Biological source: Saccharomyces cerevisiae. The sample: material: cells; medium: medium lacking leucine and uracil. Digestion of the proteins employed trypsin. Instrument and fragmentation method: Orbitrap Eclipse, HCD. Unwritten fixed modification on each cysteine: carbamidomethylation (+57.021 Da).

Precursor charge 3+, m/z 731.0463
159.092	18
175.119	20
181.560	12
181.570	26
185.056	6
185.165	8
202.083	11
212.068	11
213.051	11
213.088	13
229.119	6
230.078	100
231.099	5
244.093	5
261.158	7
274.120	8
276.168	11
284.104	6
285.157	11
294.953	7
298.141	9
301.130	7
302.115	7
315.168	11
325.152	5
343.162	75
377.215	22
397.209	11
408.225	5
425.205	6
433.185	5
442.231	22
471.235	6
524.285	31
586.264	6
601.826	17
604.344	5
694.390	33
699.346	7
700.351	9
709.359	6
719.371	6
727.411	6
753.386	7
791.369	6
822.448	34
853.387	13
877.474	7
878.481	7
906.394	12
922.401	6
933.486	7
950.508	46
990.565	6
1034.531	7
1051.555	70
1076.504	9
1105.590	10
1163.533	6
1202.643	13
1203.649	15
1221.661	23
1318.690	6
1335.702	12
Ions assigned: imm W 159.092 | y1 175.119 | a2 202.083 | b2-H2O 212.068 | b2-NH3 213.051 | int ID 229.119 | b2 230.078 | int DW-CO 274.120 | y2 276.168 | int NK(+42.01) 285.157 | int WN 301.130 | int DW 302.115 | a3 315.168 | b3-H2O 325.152 | b3 343.162 | y3 377.215 | b4-NH3 425.205 | b4 442.231 | int WNK(+42.01) 471.235 | y4 524.285 | int DWNK(+42.01) 586.264 | y5 694.390 | y6 822.448 | y7-NH3 933.486 | y7 950.508 | y8-NH3 1034.531 | y8 1051.555 | y9-H2O 1203.649 | y9 1221.661 | y10-NH3 1318.690 | y10 1335.702
Peptide matches:
1) DNLVIDWNK(+42.01)TQQK(+42.01)FTTR [90%]
Mods: acetylation on K9 and acetylation on K13
Chemical formula: C97H151N27O31
Theoretical neutral mass: 2190.1069 Da
Mass error: +4.6 ppm
Share of listed intensity explained: 70%
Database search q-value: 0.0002
Source protein: Glycogen phosphorylase (GPH1, P06738)
Position in protein: 101-117
Species: Saccharomyces cerevisiae
Order not shown by the fragments: D1-N2, I5-W7